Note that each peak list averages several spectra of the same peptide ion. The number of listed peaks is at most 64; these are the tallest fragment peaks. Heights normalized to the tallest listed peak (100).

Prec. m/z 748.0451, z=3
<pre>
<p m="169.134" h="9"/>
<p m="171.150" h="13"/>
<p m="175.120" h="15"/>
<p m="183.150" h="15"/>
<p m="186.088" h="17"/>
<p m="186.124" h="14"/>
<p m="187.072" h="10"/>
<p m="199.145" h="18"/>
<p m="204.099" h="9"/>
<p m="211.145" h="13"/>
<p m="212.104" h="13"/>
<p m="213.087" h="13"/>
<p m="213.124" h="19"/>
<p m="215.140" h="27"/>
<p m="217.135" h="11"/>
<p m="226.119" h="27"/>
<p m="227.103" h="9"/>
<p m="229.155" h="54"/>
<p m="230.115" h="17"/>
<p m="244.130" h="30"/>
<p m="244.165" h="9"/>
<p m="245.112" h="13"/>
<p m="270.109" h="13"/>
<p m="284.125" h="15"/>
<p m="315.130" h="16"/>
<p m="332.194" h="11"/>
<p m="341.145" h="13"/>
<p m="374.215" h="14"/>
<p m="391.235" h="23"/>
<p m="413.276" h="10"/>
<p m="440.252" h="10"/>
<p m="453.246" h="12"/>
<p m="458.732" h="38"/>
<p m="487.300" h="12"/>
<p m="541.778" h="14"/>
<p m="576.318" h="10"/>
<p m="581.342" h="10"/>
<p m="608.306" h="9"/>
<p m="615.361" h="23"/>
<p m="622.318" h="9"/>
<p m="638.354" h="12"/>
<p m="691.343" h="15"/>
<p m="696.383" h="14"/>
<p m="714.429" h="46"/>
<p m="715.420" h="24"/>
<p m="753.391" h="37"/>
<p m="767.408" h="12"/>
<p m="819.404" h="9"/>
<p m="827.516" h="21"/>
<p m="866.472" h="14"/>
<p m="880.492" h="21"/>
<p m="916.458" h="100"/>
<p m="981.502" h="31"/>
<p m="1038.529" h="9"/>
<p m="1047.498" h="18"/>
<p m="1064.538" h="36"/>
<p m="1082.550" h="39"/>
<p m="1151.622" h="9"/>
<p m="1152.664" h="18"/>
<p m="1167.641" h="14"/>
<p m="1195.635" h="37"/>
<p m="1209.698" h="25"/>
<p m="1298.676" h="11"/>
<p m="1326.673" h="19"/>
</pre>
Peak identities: 186.088 [int. NA], 215.140 [int. TL], 226.119 [b4-NH3++], 332.194 [y3], 341.145 [int. PQD], 458.732 [y8++], 541.778 [b10++], 576.318 [y5], 581.342 [b5], 622.318 [y11-H2O++], 691.343 [y6], 753.391 [b7], 819.404 [y7], 866.472 [b8], 916.458 [y8], 981.502 [b9], 1047.498 [y9], 1064.538 [b10-H2O], 1082.550 [b10], 1167.641 [a11], 1195.635 [b11], 1298.676 [a12], 1326.673 [b12]
Matches:
1. E(pyro)RLSLGDLDTLMPQDMINAK (secure, 99%)
Molecular formula: C95H160N26O32S2
Protein: DNA-directed RNA polymerase subunit beta (rpoB, P0A8V2)
Position in protein: 477-496
Protein's organism: Escherichia coli
Order taken from the database: E1-L5, G6-D7, M16-I17, N18-K20

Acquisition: Source organism: Escherichia coli. Precursors were fragmented using HCD.